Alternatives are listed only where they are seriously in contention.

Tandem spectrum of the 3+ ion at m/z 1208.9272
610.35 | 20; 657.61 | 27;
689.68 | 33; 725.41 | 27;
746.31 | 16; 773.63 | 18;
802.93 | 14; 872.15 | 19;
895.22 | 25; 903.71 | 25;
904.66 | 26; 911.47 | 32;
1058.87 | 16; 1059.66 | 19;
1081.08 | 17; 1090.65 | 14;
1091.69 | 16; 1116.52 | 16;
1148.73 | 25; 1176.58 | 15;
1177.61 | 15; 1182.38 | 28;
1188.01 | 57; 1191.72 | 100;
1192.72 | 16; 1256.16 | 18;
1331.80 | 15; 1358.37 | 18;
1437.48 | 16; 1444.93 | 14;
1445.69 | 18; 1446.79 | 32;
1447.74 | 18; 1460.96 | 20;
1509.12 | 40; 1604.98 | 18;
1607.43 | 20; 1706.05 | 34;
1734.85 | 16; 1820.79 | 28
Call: [+229.1629]-K[+229.1629]ADM[+15.9949]VNEDLLSDGTSENESGFWDSFK[+229.1629] (fairly confident, 90%)
Modifications: a TMT 6/10/11-plex tag on the N-terminus, a TMT 6/10/11-plex tag on K1, oxidation on M4 and a TMT 6/10/11-plex tag on K26; Formula: C149[13C]12H245N34[15N]3O55S; Calculated mass: 3623.7546 Da; Error: +1.4 ppm; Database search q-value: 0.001; Protein's organism: Homo sapiens
Annotated peaks:
* 610.35 = y3
* 689.68 = b8(2+)
* 725.41 = y4
* 746.31 = b9(2+)
* 773.63 = b3
* 802.93 = b10(2+)
* 903.71 = b12(2+)
* 911.47 = y5
* 1090.65 = b16(2+)
* 1116.52 = b6-NH3
* 1182.38 = y19(2+)
* 1331.80 = y9
* 1445.69 = y10

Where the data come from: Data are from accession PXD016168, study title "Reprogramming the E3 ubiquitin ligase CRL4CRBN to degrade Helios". The sample comes from Homo sapiens. Cleaved with trypsin. Instrument and fragmentation method: Orbitrap Fusion Lumos, CID. Low-resolution MS/MS; allow 0.5 m/z on fragment masses.